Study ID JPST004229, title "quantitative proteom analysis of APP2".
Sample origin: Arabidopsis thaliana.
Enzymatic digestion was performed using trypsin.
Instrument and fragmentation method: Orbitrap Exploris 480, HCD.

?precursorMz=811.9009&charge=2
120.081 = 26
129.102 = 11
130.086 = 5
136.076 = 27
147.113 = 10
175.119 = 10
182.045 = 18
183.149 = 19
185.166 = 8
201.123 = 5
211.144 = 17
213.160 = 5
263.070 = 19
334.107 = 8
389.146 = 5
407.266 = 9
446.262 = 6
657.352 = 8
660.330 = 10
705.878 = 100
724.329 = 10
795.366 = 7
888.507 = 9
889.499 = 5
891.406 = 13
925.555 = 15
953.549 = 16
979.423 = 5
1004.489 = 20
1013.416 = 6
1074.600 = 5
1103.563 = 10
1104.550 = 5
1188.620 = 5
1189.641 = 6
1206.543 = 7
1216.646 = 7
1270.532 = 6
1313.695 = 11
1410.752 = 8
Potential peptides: {"DM(ox)ATNSVTELVEAVK": 0.90}
Formula: C67H115N17O27S
Monoisotopic mass: 1621.7869 Da
Intensity explained: 15%
Precursor neutral mass: 1621.787 Da
Residues whose order the peaks leave open: D1-M2, T4-N5, S6-V7, T8-V11, E12-V14
Fragment assignments:
120.081 = 26 ?
129.102 = 11 y1-H2O
130.086 = 5 y1-NH3
136.076 = 27 ?
147.113 = 10 y1
175.119 = 10 ?
182.045 = 18 ?
183.149 = 19 ?
185.166 = 8 ?
201.123 = 5 ?
211.144 = 17 ?
213.160 = 5 ?
263.070 = 19 b2
334.107 = 8 b3
389.146 = 5 ?
407.266 = 9 ?
446.262 = 6 y4
657.352 = 8 ?
660.330 = 10 ?
705.878 = 100 ?
724.329 = 10 ?
795.366 = 7 ?
888.507 = 9 y8
889.499 = 5 ?
891.406 = 13 ?
925.555 = 15 ?
953.549 = 16 ?
979.423 = 5 ?
1004.489 = 20 ?
1013.416 = 6 ?
1074.600 = 5 y10
1103.563 = 10 ?
1104.550 = 5 ?
1188.620 = 5 ?
1189.641 = 6 ?
1206.543 = 7 ?
1216.646 = 7 ?
1270.532 = 6 ?
1313.695 = 11 ?
1410.752 = 8 ?